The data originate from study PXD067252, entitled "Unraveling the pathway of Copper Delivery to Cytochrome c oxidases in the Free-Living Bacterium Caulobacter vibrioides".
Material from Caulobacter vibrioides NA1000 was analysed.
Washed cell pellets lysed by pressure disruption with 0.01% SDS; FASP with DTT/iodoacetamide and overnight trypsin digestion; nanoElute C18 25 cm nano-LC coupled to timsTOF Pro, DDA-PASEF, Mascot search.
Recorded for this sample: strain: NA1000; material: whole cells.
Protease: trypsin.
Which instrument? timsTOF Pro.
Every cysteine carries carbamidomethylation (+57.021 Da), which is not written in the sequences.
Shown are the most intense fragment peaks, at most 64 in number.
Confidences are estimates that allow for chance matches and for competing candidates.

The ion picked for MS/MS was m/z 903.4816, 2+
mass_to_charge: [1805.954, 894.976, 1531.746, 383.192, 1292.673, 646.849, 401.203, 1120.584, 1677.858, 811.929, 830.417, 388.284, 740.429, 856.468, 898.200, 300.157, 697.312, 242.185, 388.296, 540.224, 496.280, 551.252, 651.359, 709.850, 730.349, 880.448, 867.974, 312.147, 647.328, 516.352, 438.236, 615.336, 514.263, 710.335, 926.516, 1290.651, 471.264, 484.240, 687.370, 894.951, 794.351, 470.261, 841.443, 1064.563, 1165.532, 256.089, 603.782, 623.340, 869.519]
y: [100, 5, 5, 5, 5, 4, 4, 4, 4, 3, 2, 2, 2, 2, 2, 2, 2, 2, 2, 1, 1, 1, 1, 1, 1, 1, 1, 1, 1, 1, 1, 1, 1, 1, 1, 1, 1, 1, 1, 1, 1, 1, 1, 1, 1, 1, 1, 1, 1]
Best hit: AIDTITAGHADSHQLKK
Conf.: firm
Molecular formula: C77H128N24O26
Cleavages seen: 12 of 16
Source protein: Amino acid transporter (CCNA_00435, A0A0H3C3Q5)
Location: 16-32
Species: Caulobacter vibrioides
Observed mass: 1804.949 Da
Stretches of unproven order: I2-D3, G8-H9, A10-D11, S12-H13
Annotation: 300.16 is b3, 383.19 is b4-H2O, 388.30 is y3, 401.20 is b4, 496.28 is b5-H2O, 516.35 is y4, 615.34 is b6, 646.85 is y12²⁺, 709.85 is b14²⁺, 740.43 is y6, 830.42 is b16²⁺, 867.97 is y16²⁺, 880.45 is b9, 894.98 is p-NH3²⁺, 926.52 is y8, 1120.58 is y10, 1292.67 is y12, 1531.75 is b15, 1805.95 is p